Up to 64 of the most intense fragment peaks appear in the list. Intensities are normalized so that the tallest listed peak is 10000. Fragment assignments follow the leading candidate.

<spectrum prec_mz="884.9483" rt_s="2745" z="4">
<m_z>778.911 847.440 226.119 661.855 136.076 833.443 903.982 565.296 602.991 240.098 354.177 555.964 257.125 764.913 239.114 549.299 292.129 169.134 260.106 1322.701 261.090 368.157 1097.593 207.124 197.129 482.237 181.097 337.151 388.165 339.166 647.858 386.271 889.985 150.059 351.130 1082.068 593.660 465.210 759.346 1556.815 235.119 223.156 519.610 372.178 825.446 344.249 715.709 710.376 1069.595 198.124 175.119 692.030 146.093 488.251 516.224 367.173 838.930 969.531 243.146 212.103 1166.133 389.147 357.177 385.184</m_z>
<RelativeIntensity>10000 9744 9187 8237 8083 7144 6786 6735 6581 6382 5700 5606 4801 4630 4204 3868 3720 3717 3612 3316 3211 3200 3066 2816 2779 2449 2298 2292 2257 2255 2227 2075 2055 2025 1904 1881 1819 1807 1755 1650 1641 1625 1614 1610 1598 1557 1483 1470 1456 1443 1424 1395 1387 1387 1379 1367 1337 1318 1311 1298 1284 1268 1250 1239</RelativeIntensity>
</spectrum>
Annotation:
136.076 → imm Y
150.059 → y1
169.134 → internal-PV-28
197.129 → internal-PV
198.124 → internal-QP-28
207.124 → internal-PH-28
226.119 → internal-QP
235.119 → internal-PH
257.125 → internal-QQ
260.106 → y2-18
261.090 → y2-17
292.129 → internal-YQ
354.177 → internal-QQP
357.177 → internal-PTSA
372.178 → internal-PHH
385.184 → internal-QQQ
386.271 → b1
388.165 → y3-18
389.147 → y3-17
482.237 → internal-QQQP
488.251 → internal-PVYQ
516.224 → y4-18
519.610 → b11(3+)
549.299 → b7(2+)
565.296 → b12(3+)
602.991 → b13(3+)
661.855 → b9(2+)
710.376 → b10(2+)
759.346 → y6
778.911 → b11(2+)
838.930 → b12-17(2+)
847.440 → b12(2+)
903.982 → b13(2+)
969.531 → b6
1069.595 → a7
1082.068 → b17(2+)
1097.593 → b7
1322.701 → b9
1556.815 → b11
Likeliest peptide: [TMT6plex]-RPTEQQQPQPHHIPTSAPVYQQPQQQQM, probability 0.90
Monoisotopic mass: 3535.7582 Da; Mass error: +1.7 ppm; Share of listed intensity explained: 69%; Bonds covered: 11 of 27; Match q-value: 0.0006; Source protein: LIM and SH3 domain protein 1 (Lasp1, Q61792); Position in protein: 154-181; Organism: Mus musculus; Measured neutral mass: 3535.764 Da; Cleavage: one end was not made by the enzyme; Residues the ladder does not order: P2-Q6, P8-Q9, P14-A17, P18-Q22, P23-Q27

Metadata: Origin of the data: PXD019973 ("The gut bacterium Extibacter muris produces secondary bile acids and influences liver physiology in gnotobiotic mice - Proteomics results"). This sample is of Mus musculus origin. Sample conditions: material: liver. Digestion of the proteins employed trypsin. Spectra from Q Exactive HF.